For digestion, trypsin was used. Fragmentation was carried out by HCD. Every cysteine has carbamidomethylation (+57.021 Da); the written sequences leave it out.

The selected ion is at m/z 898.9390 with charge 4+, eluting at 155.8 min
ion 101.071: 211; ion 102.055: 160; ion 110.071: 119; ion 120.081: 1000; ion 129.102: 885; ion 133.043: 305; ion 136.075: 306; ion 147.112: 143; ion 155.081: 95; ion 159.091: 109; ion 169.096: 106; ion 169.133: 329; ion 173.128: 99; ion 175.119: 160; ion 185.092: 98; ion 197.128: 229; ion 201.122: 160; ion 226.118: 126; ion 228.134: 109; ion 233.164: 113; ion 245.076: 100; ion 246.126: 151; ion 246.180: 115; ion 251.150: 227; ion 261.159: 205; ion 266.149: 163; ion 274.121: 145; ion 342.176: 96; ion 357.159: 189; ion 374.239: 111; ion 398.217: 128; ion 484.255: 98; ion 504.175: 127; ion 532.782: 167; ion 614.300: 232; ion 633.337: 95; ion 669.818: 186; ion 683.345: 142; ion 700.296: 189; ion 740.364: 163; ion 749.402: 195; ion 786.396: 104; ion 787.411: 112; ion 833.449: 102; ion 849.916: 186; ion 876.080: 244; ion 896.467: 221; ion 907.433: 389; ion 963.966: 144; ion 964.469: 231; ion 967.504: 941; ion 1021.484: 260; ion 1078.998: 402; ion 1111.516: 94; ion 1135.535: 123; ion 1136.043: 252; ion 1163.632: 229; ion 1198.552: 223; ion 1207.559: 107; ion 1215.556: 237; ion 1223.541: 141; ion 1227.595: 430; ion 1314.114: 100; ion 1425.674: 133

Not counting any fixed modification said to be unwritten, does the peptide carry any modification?
No reportable modification.

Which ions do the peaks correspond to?
101.07 -> immonium Q; 102.06 -> immonium E; 110.07 -> immonium H; 120.08 -> immonium F; 129.10 -> y1-H2O; 133.04 -> immonium C(cam); 147.11 -> y1; 169.10 -> AP internal; 169.13 -> PV-CO internal; 173.13 -> SL-CO internal; 197.13 -> PV internal; 201.12 -> SL internal; 226.12 -> QP internal; 228.13 -> VQ internal; 233.16 -> FL-CO internal; 245.08 -> DE internal; 246.13 -> LC-CO internal; 246.18 -> y2; 261.16 -> FL internal; 274.12 -> LC internal; 357.16 -> PVC internal; 374.24 -> y3; 484.26 -> b8++; 504.18 -> CLDD internal; 532.78 -> b9++; 614.30 -> y10++; 633.34 -> y5; 669.82 -> y11-NH3++; 700.30 -> PVCLDD internal; 749.40 -> b6; 833.45 -> y7; 849.92 -> y14++; 876.08 -> y22+++; 896.47 -> b7; 907.43 -> y15++; 963.97 -> y16++; 964.47 -> y16++ iso1; 967.50 -> b8; 1021.48 -> y17++; 1079.00 -> y18++; 1135.54 -> y19++; 1136.04 -> y19++ iso1; 1163.63 -> b10; 1215.56 -> y20++; 1227.60 -> y10

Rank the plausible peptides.
  KFLCSLFAPVCLDDLDETIQPCHSLCVQVK | 99%

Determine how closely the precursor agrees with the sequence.
The calculated m/z is 898.9381, so the error is +1.0 ppm.

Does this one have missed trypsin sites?
1 found, after K1.

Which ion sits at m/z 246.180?
mz=246.180; ion=y2; description=the last 2 residues (VK), charge 1+